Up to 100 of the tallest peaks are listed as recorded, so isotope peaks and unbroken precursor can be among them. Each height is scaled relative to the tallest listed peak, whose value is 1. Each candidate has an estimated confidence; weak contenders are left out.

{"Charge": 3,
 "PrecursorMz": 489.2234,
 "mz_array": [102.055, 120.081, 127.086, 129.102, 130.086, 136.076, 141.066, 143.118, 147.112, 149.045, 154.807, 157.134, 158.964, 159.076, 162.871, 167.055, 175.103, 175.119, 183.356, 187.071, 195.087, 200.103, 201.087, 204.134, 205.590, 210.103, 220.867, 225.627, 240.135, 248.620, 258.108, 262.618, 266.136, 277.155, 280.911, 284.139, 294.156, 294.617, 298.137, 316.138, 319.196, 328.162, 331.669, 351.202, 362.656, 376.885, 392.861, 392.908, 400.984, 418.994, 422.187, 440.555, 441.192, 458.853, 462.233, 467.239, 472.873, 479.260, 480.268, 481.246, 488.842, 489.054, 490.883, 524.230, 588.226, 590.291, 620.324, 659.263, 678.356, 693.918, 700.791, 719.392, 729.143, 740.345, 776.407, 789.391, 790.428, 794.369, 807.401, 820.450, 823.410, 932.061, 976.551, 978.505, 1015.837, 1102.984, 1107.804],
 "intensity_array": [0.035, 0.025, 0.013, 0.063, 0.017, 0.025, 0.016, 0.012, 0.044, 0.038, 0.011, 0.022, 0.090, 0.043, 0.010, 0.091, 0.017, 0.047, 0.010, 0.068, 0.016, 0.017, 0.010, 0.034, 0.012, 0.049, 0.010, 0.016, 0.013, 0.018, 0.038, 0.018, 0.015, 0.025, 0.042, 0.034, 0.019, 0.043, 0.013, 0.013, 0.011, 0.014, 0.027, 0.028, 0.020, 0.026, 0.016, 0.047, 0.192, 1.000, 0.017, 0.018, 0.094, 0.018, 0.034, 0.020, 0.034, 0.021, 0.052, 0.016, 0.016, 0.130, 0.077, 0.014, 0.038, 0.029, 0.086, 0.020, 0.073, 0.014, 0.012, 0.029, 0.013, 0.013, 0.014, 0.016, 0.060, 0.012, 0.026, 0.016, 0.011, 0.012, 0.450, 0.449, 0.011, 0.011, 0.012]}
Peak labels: [(441.192, "b4"), (678.356, "y6"), (129.102, "y1-H2O"), (147.112, "y1"), (294.617, "b5++"), (588.226, "b5"), (102.055, "imm(E)"), (462.233, "y4-NH3"), (204.134, "y2"), (590.291, "y5-NH3"), (351.202, "y3"), (807.401, "y7"), (120.081, "imm(F)"), (479.260, "y4"), (659.263, "b6"), (294.156, "b3"), (130.086, "y1-NH3"), (789.391, "y7-H2O"), (195.087, "b2"), (524.230, "b5-CH4SO"), (240.135, "y4++")]
Candidate: GHVM(+15.99)M(+15.99)AEAQQFGK
Chance of being right: 90%
Modified residues: oxidation on M4 and oxidation on M5
Formula: C61H96N18O20S2
Bond coverage: 10 of 12
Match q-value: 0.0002
Source protein: Putative NAD-dependent alcohol dehydrogenase (adh4, A0A060HUC6)
Protein positions: 332-344
Residues whose order the peaks leave open: G1-H2, A8-Q9

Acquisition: The sample originates from Nitrososphaera viennensis EN76. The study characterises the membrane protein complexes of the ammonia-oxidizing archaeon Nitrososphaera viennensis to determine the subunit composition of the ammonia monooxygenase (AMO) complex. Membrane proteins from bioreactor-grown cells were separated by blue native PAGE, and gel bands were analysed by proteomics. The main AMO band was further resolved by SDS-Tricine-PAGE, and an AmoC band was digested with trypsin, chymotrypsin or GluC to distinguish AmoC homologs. Conditions of this sample: strain: EN76; material: membrane fraction; medium: freshwater medium with ammonium chloride and pyruvate; setting: continuous bioreactor culture; extract: n-dodecyl-beta-D-maltoside solubilised membrane proteins, gel bands. Protease: trypsin. Measured on Q Exactive HF. Note that fragments of known charge are reported as if singly charged.